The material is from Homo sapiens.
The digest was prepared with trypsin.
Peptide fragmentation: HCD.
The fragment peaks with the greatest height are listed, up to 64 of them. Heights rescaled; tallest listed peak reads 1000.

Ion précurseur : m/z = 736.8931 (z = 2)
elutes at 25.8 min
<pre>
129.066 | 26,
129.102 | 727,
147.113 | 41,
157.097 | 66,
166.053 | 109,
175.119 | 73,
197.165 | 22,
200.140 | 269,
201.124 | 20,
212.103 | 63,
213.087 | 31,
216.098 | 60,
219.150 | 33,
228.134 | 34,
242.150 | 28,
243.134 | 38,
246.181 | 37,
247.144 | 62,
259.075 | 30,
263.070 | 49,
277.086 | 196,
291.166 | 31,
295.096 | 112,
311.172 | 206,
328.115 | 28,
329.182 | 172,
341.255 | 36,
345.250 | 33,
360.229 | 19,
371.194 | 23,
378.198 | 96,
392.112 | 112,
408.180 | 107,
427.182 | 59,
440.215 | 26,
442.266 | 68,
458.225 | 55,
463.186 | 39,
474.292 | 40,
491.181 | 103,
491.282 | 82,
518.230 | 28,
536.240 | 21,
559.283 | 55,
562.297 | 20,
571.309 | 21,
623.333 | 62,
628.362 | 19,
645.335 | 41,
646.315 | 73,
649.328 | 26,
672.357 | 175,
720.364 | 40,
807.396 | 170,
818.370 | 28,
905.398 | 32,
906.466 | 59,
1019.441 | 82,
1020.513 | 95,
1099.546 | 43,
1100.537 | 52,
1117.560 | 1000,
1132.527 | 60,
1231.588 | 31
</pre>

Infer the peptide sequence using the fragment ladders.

Neutral precursor mass: 1471.772 Da, from m/z 736.8931 at charge 2+.

The y series is read from the C-terminus and starts from water plus a proton (19.018):
y1 175.119: +156.101 = R
y(n) 562.297: +387.178 = a gap, not read here
y(n) 649.328: +87.031 = S
y(n) 720.364: +71.036 = A
y(n) 807.396: +87.032 = S
y(n) 906.466: +99.070 = V
y(n) 1020.513: +114.047 = N
y(n) 1117.560: +97.047 = P
From the final y ion to the whole peptide (MH+): 355.22 = a gap, not read here

Take a proton (1.007) as the start and read the b series from the N-terminus:
b(n) 157.097: +156.090 = a gap that fits R, or G + V (order open)
b(n) 228.134: +71.037 = A

Across the two ladders, b 228.134 to the complement of y 1117.560: 128.09 = K

The steps fix <gap 156.090>AKPNVSAS<gap 387.178>R, where a mass stands for residues that they leave open.

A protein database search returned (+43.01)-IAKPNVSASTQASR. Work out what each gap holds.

(+43.01)-I weighs 156.090, for the gap of 156.090.
TQAS weighs 387.175, for the gap of 387.178.
Total: 1471.774 Da calculated, 1471.772 Da from the precursor.

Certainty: 99%
Identified fragments:
- 175.119: y1
- 562.297: y5
- 649.328: y6
- 720.364: y7
- 807.396: y8
- 906.466: y9
- 1020.513: y10
- 1117.560: y11
- 559.283: y11++
- 623.333: y12++
- 157.097: b1
- 228.134: b2
- 1099.546: y11-H2O
- 1100.537: y11-NH3
- 129.102: a1
- 200.140: a2
- 212.103: int PN
- 311.172: int PNV